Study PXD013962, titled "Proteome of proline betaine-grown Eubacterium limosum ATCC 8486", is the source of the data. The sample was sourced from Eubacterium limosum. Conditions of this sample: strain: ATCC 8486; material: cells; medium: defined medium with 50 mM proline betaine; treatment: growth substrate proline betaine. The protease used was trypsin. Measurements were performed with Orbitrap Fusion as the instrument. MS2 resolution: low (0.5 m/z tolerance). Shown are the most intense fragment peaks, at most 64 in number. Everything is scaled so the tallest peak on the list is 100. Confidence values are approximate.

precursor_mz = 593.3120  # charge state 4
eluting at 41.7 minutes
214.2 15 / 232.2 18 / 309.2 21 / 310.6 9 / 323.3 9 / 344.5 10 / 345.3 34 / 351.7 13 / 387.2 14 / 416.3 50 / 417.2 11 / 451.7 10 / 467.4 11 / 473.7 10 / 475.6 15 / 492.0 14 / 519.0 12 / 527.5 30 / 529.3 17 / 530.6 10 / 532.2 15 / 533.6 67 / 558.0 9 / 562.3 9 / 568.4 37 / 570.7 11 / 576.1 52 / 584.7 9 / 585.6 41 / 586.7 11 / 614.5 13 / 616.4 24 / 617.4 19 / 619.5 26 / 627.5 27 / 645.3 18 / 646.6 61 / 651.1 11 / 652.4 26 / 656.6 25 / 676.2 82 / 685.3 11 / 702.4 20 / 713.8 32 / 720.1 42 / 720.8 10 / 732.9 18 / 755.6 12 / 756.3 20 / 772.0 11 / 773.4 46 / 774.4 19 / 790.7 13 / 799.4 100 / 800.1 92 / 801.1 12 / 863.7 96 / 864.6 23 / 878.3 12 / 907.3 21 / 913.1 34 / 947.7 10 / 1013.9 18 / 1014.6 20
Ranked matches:
- NVAC[Carbamidomethyl]SIGAPEAQLIQMASLALGR (almost certain, 99%)
Precursor error: -0.3 ppm
Bond coverage: 12 of 22
Annotated peaks: 214.2: b2 or y2-H2O, 232.2: y2, 344.5: y7(2+), 345.3: y3, 416.3: y4, 417.2: y4 iso1, 529.3: y5, 532.2: b5, 616.4: y6, 645.3: b6, 651.1: y12(2+), 656.6: b13(2+), 685.3: b7-NH3, 702.4: b7, 756.3: b8-NH3, 773.4: b8, 774.4: b8 iso1, 799.4: y15(2+), 863.7: y17(2+), 878.3: b17(2+), 1013.9: b20(2+)